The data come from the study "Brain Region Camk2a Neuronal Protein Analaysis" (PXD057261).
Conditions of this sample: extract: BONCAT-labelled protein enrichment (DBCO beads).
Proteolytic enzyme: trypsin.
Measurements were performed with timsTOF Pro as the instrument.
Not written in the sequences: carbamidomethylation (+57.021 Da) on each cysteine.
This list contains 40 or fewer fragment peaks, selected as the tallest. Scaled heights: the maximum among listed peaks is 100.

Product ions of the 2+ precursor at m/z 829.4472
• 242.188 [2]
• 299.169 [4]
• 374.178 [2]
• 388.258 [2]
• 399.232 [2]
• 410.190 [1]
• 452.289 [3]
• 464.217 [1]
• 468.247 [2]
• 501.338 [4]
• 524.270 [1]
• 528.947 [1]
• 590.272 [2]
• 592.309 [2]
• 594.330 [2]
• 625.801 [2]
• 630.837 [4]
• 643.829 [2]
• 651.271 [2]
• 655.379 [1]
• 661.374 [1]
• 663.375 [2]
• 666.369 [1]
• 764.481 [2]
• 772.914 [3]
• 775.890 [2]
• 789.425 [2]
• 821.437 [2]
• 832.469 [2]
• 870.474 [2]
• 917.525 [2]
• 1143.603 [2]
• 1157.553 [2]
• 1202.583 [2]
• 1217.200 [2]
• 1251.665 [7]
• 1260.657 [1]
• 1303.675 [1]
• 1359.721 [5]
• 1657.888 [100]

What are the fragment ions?
388.26 = y3, 501.34 = y4, 661.37 = y5, 789.43 = y6, 917.53 = y7, 1260.66 = y10, 630.84 = y10(2+), 1359.72 = y11, 772.91 = y13(2+), 299.17 = b3, 1157.55 = b10, 242.19 = y2-H2O, 1143.60 = y9-H2O, 1657.89 = prec

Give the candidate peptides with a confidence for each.
1. LGQVVEDKQCIQLK (0.99)

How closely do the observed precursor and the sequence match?
Calculated m/z 829.4507 implies an error of -4.2 ppm.

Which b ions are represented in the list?
b3 and b10.

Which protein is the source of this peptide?
cGMP-dependent 3',5'-cyclic phosphodiesterase (Pde2a, Q922S4), residues 291 to 304 (not unique: other genes encoding it, 1).